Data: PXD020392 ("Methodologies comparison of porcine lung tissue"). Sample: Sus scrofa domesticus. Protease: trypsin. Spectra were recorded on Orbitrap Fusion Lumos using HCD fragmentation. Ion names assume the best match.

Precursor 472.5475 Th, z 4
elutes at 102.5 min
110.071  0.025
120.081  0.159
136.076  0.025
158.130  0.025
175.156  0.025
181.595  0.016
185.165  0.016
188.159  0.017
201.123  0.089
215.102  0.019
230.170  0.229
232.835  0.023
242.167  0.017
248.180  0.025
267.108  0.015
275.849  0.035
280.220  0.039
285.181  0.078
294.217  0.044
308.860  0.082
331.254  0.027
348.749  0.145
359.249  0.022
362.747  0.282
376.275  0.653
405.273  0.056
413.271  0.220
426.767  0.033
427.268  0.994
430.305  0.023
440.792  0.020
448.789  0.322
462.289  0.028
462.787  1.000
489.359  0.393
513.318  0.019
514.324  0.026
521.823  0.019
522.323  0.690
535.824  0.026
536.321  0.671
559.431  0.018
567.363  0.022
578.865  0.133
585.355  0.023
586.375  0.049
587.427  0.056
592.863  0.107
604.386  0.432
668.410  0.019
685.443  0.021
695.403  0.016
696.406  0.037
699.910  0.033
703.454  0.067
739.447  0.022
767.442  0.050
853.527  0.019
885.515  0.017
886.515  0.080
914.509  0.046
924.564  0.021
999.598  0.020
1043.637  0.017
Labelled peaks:
y1 +K(+229.16): 376.275
y2 +L: 489.359
y3 +D: 604.386
y4 +V: 703.454
b1 +(+229.16)-K(+229.16): 587.427
b1++: 294.217
b2++ +H: 362.747
b2+++: 242.167
b3 +E: 853.527
b3++: 427.268
b3+++: 285.181
b4 +A: 924.564
b4++: 462.787
b4+++: 308.860
b5++ +F: 536.321
b6++ +L: 592.863
b8++ +VD: 699.910
y1-NH3: 359.249
y3-H2O: 586.375
y4-H2O: 685.443
a1: 559.431
int(VD): 215.102
int(HE): 267.108
Imm-H: 110.071
Imm-F: 120.081
tag ion: 230.170
Peptide: (+229.16)-K(+229.16)HEAFLVDLK(+229.16)
Reliability: confident
Modified residues: a TMT 6/10/11-plex tag on the N-terminus, a TMT 6/10/11-plex tag on K1 and a TMT 6/10/11-plex tag on K10
Elemental formula: C80[13C]12H150N17[15N]3O21
Explained intensity: 69%
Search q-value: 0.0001
Precursor neutral mass: 1886.161 Da